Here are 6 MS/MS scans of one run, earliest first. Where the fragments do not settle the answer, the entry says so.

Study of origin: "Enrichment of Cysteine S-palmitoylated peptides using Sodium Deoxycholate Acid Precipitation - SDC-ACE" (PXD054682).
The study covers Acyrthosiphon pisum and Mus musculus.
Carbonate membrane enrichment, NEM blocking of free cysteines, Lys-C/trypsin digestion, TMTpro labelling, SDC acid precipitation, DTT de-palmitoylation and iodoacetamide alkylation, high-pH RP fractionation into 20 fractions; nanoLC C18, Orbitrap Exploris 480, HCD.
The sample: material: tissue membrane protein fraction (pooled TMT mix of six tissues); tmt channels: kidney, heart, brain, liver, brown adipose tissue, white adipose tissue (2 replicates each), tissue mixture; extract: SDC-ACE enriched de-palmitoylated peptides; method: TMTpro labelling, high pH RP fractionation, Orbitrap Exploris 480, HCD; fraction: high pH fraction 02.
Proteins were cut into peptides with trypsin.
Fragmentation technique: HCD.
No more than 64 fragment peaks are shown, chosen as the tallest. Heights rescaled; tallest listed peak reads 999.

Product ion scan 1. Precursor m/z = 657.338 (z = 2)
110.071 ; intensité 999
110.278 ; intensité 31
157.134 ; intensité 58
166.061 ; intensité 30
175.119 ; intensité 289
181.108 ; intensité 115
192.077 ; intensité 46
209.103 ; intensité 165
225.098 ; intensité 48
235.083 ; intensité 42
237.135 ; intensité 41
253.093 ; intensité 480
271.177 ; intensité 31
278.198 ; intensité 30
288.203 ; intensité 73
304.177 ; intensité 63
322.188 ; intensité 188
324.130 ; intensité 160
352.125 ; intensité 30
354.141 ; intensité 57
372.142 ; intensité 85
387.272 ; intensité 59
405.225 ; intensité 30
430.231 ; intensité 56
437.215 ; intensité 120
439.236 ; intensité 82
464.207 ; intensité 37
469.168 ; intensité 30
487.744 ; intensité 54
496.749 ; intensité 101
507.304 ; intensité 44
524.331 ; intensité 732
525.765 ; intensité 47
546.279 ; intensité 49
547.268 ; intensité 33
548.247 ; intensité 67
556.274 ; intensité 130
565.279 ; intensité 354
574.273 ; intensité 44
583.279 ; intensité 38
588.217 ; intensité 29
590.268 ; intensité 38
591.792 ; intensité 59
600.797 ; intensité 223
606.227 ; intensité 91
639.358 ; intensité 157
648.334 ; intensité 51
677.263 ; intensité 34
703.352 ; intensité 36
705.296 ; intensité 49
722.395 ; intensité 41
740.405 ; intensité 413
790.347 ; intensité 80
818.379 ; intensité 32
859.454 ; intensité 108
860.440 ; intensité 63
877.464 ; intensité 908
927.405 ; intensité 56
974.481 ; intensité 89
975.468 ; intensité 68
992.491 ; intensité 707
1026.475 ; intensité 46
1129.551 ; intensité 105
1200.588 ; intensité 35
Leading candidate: IAHDHTDHVIR - very high, 99%
Monoisotopic mass: 1312.6636 Da | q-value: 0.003 | From protein: Cytochrome P450 4B1 (Cyp4b1, Q64462) | Residues: 252-262 | Order not fixed by the main ion series: none
Fragment matches:
110.071 ; intensité 999 immonium H
110.278 ; intensité 31 unassigned
157.134 ; intensité 58 a2
166.061 ; intensité 30 unassigned
175.119 ; intensité 289 y1
181.108 ; intensité 115 int. AH-28
192.077 ; intensité 46 unassigned
209.103 ; intensité 165 int. AH
225.098 ; intensité 48 int. HD-28
235.083 ; intensité 42 unassigned
237.135 ; intensité 41 int. HV
253.093 ; intensité 480 int. HD
271.177 ; intensité 31 y2-17
278.198 ; intensité 30 unassigned
288.203 ; intensité 73 y2
304.177 ; intensité 63 b3-18
322.188 ; intensité 188 b3
324.130 ; intensité 160 int. AHD
352.125 ; intensité 30 unassigned
354.141 ; intensité 57 int. DHT
372.142 ; intensité 85 unassigned
387.272 ; intensité 59 y3
405.225 ; intensité 30 unassigned
430.231 ; intensité 56 y7-18^2
437.215 ; intensité 120 b4
439.236 ; intensité 82 y7^2
464.207 ; intensité 37 b8^2
469.168 ; intensité 30 int. DHTD
487.744 ; intensité 54 y8-18^2
496.749 ; intensité 101 y8^2
507.304 ; intensité 44 y4-17
524.331 ; intensité 732 y4
525.765 ; intensité 47 unassigned
546.279 ; intensité 49 a5
547.268 ; intensité 33 unassigned
548.247 ; intensité 67 unassigned
556.274 ; intensité 130 unassigned
565.279 ; intensité 354 y9^2
574.273 ; intensité 44 b5
583.279 ; intensité 38 unassigned
588.217 ; intensité 29 unassigned
590.268 ; intensité 38 unassigned
591.792 ; intensité 59 y10-18^2
600.797 ; intensité 223 y10^2
606.227 ; intensité 91 unassigned
639.358 ; intensité 157 y5
648.334 ; intensité 51 parent-18^2
677.263 ; intensité 34 unassigned
703.352 ; intensité 36 unassigned
705.296 ; intensité 49 unassigned
722.395 ; intensité 41 y6-18
740.405 ; intensité 413 y6
790.347 ; intensité 80 b7
818.379 ; intensité 32 unassigned
859.454 ; intensité 108 y7-18
860.440 ; intensité 63 y7-17
877.464 ; intensité 908 y7
927.405 ; intensité 56 b8
974.481 ; intensité 89 y8-18
975.468 ; intensité 68 y8-17
992.491 ; intensité 707 y8
1026.475 ; intensité 46 b9
1129.551 ; intensité 105 y9
1200.588 ; intensité 35 y10

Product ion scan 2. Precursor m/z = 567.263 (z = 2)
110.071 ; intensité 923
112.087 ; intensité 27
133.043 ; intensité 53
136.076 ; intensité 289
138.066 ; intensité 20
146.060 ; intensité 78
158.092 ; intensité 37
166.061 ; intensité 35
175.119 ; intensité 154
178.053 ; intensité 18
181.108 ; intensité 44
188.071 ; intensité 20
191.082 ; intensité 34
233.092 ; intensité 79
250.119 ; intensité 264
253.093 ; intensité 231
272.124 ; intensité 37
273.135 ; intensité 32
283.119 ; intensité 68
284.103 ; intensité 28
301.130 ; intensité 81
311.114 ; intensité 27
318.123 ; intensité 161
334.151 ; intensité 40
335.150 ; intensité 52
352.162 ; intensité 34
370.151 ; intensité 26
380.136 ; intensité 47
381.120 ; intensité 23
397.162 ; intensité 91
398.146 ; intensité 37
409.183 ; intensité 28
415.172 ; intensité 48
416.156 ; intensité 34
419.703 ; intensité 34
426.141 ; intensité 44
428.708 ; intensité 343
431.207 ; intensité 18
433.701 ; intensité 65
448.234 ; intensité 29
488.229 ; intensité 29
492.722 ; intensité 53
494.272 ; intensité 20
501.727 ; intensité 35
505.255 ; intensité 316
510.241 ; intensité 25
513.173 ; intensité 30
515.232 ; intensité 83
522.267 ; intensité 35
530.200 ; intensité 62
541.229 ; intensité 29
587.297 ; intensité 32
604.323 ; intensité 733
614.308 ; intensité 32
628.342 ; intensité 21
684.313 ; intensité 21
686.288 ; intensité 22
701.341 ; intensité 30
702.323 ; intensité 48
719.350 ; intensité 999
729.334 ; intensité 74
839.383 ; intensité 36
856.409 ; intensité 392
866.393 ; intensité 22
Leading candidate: NYHDVGIC[Carbamidomethyl]R - very high, 99%
Monoisotopic mass: 1132.5084 Da | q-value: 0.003 | From protein: Succinate dehydrogenase [ubiquinone] cytochrome b small subunit, mitochondrial (Sdhd, Q9CXV1) | Residues: 143-151 | Order not fixed by the main ion series: none
Fragment matches:
110.071 ; intensité 923 immonium H
112.087 ; intensité 27 immonium R-17
133.043 ; intensité 53 immonium C(cam)
136.076 ; intensité 289 immonium Y
138.066 ; intensité 20 unassigned
146.060 ; intensité 78 unassigned
158.092 ; intensité 37 y1-17
166.061 ; intensité 35 unassigned
175.119 ; intensité 154 y1
178.053 ; intensité 18 unassigned
181.108 ; intensité 44 unassigned
188.071 ; intensité 20 unassigned
191.082 ; intensité 34 unassigned
233.092 ; intensité 79 unassigned
250.119 ; intensité 264 a2
253.093 ; intensité 231 int. HD
272.124 ; intensité 37 int. DVG
273.135 ; intensité 32 int. YH-28
283.119 ; intensité 68 unassigned
284.103 ; intensité 28 unassigned
301.130 ; intensité 81 int. YH
311.114 ; intensité 27 unassigned
318.123 ; intensité 161 y2-17
334.151 ; intensité 40 unassigned
335.150 ; intensité 52 y2
352.162 ; intensité 34 int. HDV
370.151 ; intensité 26 unassigned
380.136 ; intensité 47 unassigned
381.120 ; intensité 23 unassigned
397.162 ; intensité 91 b3-18
398.146 ; intensité 37 b3-17
409.183 ; intensité 28 int. HDVG
415.172 ; intensité 48 b3
416.156 ; intensité 34 int. YHD
419.703 ; intensité 34 y7-18^2
426.141 ; intensité 44 unassigned
428.708 ; intensité 343 y7^2
431.207 ; intensité 18 y3-17
433.701 ; intensité 65 unassigned
448.234 ; intensité 29 y3
488.229 ; intensité 29 y4-17
492.722 ; intensité 53 unassigned
494.272 ; intensité 20 unassigned
501.727 ; intensité 35 y8-17^2
505.255 ; intensité 316 y4
510.241 ; intensité 25 y8^2
513.173 ; intensité 30 b4-17
515.232 ; intensité 83 unassigned
522.267 ; intensité 35 unassigned
530.200 ; intensité 62 b4
541.229 ; intensité 29 unassigned
587.297 ; intensité 32 y5-17
604.323 ; intensité 733 y5
614.308 ; intensité 32 unassigned
628.342 ; intensité 21 unassigned
684.313 ; intensité 21 unassigned
686.288 ; intensité 22 b6
701.341 ; intensité 30 y6-18
702.323 ; intensité 48 y6-17
719.350 ; intensité 999 y6
729.334 ; intensité 74 unassigned
839.383 ; intensité 36 y7-17
856.409 ; intensité 392 y7
866.393 ; intensité 22 unassigned

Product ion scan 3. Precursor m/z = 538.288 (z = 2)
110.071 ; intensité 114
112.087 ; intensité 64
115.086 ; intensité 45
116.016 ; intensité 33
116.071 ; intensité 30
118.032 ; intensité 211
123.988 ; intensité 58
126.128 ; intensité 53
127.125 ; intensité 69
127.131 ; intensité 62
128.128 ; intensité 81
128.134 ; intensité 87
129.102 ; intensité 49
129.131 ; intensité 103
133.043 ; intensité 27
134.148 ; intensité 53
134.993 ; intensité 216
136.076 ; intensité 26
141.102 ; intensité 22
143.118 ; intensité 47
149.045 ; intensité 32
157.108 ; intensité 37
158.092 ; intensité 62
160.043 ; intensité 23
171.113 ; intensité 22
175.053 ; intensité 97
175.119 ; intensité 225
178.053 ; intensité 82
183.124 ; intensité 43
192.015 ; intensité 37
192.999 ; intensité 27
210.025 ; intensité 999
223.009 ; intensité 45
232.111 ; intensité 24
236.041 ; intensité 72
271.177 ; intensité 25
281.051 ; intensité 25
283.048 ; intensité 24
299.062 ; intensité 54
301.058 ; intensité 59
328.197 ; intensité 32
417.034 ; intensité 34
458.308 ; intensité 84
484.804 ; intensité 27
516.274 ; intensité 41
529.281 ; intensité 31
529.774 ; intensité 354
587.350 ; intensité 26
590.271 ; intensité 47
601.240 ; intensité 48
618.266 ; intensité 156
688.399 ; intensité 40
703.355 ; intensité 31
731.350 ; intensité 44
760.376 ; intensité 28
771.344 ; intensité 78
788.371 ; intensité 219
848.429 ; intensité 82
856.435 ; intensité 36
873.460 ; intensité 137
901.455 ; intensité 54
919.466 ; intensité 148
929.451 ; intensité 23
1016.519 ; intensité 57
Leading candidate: RAC[Carbamidomethyl]TELGIR - very high, 99%
Monoisotopic mass: 1074.5604 Da | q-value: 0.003 | Order not fixed by the main ion series: none
Fragment matches:
110.071 ; intensité 114 unassigned
112.087 ; intensité 64 immonium R-17
115.086 ; intensité 45 unassigned
116.016 ; intensité 33 unassigned
116.071 ; intensité 30 unassigned
118.032 ; intensité 211 unassigned
123.988 ; intensité 58 unassigned
126.128 ; intensité 53 unassigned
127.125 ; intensité 69 unassigned
127.131 ; intensité 62 unassigned
128.128 ; intensité 81 unassigned
128.134 ; intensité 87 unassigned
129.102 ; intensité 49 unassigned
129.131 ; intensité 103 unassigned
133.043 ; intensité 27 immonium C(cam)
134.148 ; intensité 53 unassigned
134.993 ; intensité 216 unassigned
136.076 ; intensité 26 unassigned
141.102 ; intensité 22 unassigned
143.118 ; intensité 47 unassigned
149.045 ; intensité 32 unassigned
157.108 ; intensité 37 y1-18
158.092 ; intensité 62 y1-17
160.043 ; intensité 23 unassigned
171.113 ; intensité 22 unassigned
175.053 ; intensité 97 unassigned
175.119 ; intensité 225 y1
178.053 ; intensité 82 unassigned
183.124 ; intensité 43 unassigned
192.015 ; intensité 37 unassigned
192.999 ; intensité 27 unassigned
210.025 ; intensité 999 unassigned
223.009 ; intensité 45 unassigned
232.111 ; intensité 24 unassigned
236.041 ; intensité 72 unassigned
271.177 ; intensité 25 y2-17
281.051 ; intensité 25 unassigned
283.048 ; intensité 24 unassigned
299.062 ; intensité 54 unassigned
301.058 ; intensité 59 unassigned
328.197 ; intensité 32 y3-17
417.034 ; intensité 34 unassigned
458.308 ; intensité 84 y4
484.804 ; intensité 27 unassigned
516.274 ; intensité 41 unassigned
529.281 ; intensité 31 parent-18^2
529.774 ; intensité 354 parent-17^2
587.350 ; intensité 26 y5
590.271 ; intensité 47 a5
601.240 ; intensité 48 b5-17
618.266 ; intensité 156 b5
688.399 ; intensité 40 y6
703.355 ; intensité 31 a6
731.350 ; intensité 44 b6
760.376 ; intensité 28 a7
771.344 ; intensité 78 b7-17
788.371 ; intensité 219 b7
848.429 ; intensité 82 y7
856.435 ; intensité 36 unassigned
873.460 ; intensité 137 a8
901.455 ; intensité 54 b8
919.466 ; intensité 148 y8
929.451 ; intensité 23 unassigned
1016.519 ; intensité 57 unassigned

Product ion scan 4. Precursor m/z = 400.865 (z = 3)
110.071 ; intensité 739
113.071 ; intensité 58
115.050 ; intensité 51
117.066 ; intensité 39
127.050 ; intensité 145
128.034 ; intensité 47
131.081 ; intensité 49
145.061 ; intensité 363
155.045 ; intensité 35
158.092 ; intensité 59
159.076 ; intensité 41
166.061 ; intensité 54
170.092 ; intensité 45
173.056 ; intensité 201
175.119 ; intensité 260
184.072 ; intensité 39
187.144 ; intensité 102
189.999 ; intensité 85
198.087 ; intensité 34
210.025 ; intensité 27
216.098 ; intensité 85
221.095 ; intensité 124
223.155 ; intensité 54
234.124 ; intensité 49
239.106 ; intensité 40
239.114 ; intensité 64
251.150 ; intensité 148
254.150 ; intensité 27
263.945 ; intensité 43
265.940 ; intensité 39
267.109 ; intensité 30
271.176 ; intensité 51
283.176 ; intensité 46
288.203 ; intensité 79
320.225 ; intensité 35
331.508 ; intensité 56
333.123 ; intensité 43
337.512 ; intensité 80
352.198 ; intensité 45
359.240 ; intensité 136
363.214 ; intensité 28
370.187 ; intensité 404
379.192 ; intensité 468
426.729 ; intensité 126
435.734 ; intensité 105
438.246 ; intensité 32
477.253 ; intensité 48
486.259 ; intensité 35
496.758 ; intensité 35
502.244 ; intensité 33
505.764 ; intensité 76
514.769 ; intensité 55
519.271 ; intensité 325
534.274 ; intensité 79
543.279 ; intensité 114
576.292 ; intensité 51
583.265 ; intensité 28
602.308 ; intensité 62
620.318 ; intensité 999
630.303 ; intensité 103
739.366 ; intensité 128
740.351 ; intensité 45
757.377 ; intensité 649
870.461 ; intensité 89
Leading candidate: N[Deamidated]GGTLHTC[Carbamidomethyl]ALR - very high, 99%
Monoisotopic mass: 1199.5717 Da | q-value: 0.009 | Order not fixed by the main ion series: none
Fragment matches:
110.071 ; intensité 739 immonium H
113.071 ; intensité 58 unassigned
115.050 ; intensité 51 int. GG
117.066 ; intensité 39 unassigned
127.050 ; intensité 145 unassigned
128.034 ; intensité 47 unassigned
131.081 ; intensité 49 int. GT-28
145.061 ; intensité 363 a2
155.045 ; intensité 35 b2-18
158.092 ; intensité 59 y1-17
159.076 ; intensité 41 int. GT
166.061 ; intensité 54 unassigned
170.092 ; intensité 45 unassigned
173.056 ; intensité 201 b2
175.119 ; intensité 260 y1
184.072 ; intensité 39 unassigned
187.144 ; intensité 102 unassigned
189.999 ; intensité 85 unassigned
198.087 ; intensité 34 int. GGT-18
210.025 ; intensité 27 unassigned
216.098 ; intensité 85 int. GGT
221.095 ; intensité 124 unassigned
223.155 ; intensité 54 int. LH-28
234.124 ; intensité 49 unassigned
239.106 ; intensité 40 unassigned
239.114 ; intensité 64 int. HT
251.150 ; intensité 148 int. LH
254.150 ; intensité 27 unassigned
263.945 ; intensité 43 unassigned
265.940 ; intensité 39 unassigned
267.109 ; intensité 30 unassigned
271.176 ; intensité 51 y2-17
283.176 ; intensité 46 unassigned
288.203 ; intensité 79 y2
320.225 ; intensité 35 unassigned
331.508 ; intensité 56 unassigned
333.123 ; intensité 43 int. TC[Carbamidomethyl]A
337.512 ; intensité 80 unassigned
352.198 ; intensité 45 int. TLH
359.240 ; intensité 136 y3
363.214 ; intensité 28 unassigned
370.187 ; intensité 404 y6-18^2
379.192 ; intensité 468 y6^2
426.729 ; intensité 126 y7-18^2
435.734 ; intensité 105 y7^2
438.246 ; intensité 32 unassigned
477.253 ; intensité 48 y8-18^2
486.259 ; intensité 35 y8^2
496.758 ; intensité 35 unassigned
502.244 ; intensité 33 y4-17
505.764 ; intensité 76 y9-18^2
514.769 ; intensité 55 y9^2
519.271 ; intensité 325 y4
534.274 ; intensité 79 y10-18^2
543.279 ; intensité 114 y10^2
576.292 ; intensité 51 unassigned
583.265 ; intensité 28 unassigned
602.308 ; intensité 62 y5-18
620.318 ; intensité 999 y5
630.303 ; intensité 103 unassigned
739.366 ; intensité 128 y6-18
740.351 ; intensité 45 y6-17
757.377 ; intensité 649 y6
870.461 ; intensité 89 y7

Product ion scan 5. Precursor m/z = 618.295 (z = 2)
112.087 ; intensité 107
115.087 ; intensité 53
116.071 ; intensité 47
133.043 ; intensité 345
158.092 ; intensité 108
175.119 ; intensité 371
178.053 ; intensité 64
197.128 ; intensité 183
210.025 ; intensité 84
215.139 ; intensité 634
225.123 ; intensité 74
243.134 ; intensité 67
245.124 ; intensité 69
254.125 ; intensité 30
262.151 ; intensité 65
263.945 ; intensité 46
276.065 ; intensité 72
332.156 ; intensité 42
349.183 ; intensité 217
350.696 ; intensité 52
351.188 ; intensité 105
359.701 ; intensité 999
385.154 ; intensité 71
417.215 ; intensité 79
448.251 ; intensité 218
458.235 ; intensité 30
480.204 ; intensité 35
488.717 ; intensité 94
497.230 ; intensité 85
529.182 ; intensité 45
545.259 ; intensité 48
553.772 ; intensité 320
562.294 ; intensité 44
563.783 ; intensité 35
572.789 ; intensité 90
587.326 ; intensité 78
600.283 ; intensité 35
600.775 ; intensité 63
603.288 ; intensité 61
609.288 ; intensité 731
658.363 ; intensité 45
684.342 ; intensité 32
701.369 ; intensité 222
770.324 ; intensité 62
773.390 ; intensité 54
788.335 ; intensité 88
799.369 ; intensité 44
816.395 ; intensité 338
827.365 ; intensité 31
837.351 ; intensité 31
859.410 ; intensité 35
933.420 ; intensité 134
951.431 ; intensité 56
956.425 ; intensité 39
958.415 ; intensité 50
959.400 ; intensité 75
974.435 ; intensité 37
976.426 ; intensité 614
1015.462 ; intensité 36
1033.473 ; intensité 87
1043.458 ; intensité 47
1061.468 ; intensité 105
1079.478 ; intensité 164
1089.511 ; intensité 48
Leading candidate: ELC[Carbamidomethyl]DNRVSSR - very high, 99%
Monoisotopic mass: 1234.5724 Da | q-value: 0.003 | From protein: Cytochrome b-c1 complex subunit 6, mitochondrial (Uqcrh, P99028) | Residues: 49-58 | Order not fixed by the main ion series: N5-R6
Fragment matches:
112.087 ; intensité 107 immonium R-17
115.087 ; intensité 53 unassigned
116.071 ; intensité 47 unassigned
133.043 ; intensité 345 immonium C(cam)
158.092 ; intensité 108 y1-17
175.119 ; intensité 371 y1
178.053 ; intensité 64 unassigned
197.128 ; intensité 183 unassigned
210.025 ; intensité 84 unassigned
215.139 ; intensité 634 a2
225.123 ; intensité 74 b2-18
243.134 ; intensité 67 b2
245.124 ; intensité 69 y2-17
254.125 ; intensité 30 unassigned
262.151 ; intensité 65 y2
263.945 ; intensité 46 unassigned
276.065 ; intensité 72 int. C[Carbamidomethyl]D
332.156 ; intensité 42 y3-17
349.183 ; intensité 217 y3
350.696 ; intensité 52 y6-18^2
351.188 ; intensité 105 y6-17^2
359.701 ; intensité 999 y6^2
385.154 ; intensité 71 b3-18
417.215 ; intensité 79 y7^2
448.251 ; intensité 218 y4
458.235 ; intensité 30 unassigned
480.204 ; intensité 35 unassigned
488.717 ; intensité 94 y8-17^2
497.230 ; intensité 85 y8^2
529.182 ; intensité 45 unassigned
545.259 ; intensité 48 y9-17^2
553.772 ; intensité 320 y9^2
562.294 ; intensité 44 unassigned
563.783 ; intensité 35 unassigned
572.789 ; intensité 90 unassigned
587.326 ; intensité 78 y5-17
600.283 ; intensité 35 unassigned
600.775 ; intensité 63 unassigned
603.288 ; intensité 61 unassigned
609.288 ; intensité 731 parent-18^2
658.363 ; intensité 45 unassigned
684.342 ; intensité 32 unassigned
701.369 ; intensité 222 y6-17
770.324 ; intensité 62 b6-18
773.390 ; intensité 54 unassigned
788.335 ; intensité 88 b6
799.369 ; intensité 44 unassigned
816.395 ; intensité 338 y7-17
827.365 ; intensité 31 unassigned
837.351 ; intensité 31 unassigned
859.410 ; intensité 35 unassigned
933.420 ; intensité 134 unassigned
951.431 ; intensité 56 unassigned
956.425 ; intensité 39 b8-18
958.415 ; intensité 50 unassigned
959.400 ; intensité 75 unassigned
974.435 ; intensité 37 b8
976.426 ; intensité 614 y8-17
1015.462 ; intensité 36 unassigned
1033.473 ; intensité 87 a9
1043.458 ; intensité 47 b9-18
1061.468 ; intensité 105 b9
1079.478 ; intensité 164 unassigned
1089.511 ; intensité 48 y9-17

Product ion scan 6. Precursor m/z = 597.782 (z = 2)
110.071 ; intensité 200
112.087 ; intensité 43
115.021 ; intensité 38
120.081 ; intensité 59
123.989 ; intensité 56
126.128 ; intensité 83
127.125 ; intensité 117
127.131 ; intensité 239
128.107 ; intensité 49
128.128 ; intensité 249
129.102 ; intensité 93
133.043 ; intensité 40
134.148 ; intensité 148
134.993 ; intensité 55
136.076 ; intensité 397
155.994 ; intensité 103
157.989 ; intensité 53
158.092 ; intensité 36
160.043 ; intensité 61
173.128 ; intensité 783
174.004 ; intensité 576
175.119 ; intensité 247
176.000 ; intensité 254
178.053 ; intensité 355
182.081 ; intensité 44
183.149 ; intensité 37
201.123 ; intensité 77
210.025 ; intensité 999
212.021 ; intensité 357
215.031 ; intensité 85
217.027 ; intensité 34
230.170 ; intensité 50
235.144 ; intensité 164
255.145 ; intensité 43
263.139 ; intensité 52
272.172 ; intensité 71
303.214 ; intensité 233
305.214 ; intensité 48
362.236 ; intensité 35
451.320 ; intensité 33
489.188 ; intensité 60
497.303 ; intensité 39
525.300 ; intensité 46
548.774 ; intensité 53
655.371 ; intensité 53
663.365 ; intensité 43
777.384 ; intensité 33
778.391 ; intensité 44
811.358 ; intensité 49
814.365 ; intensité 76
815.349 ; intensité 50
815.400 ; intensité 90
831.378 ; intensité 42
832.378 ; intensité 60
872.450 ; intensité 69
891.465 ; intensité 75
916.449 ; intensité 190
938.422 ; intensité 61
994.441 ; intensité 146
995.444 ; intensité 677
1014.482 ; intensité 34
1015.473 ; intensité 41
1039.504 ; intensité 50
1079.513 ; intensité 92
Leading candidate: unknown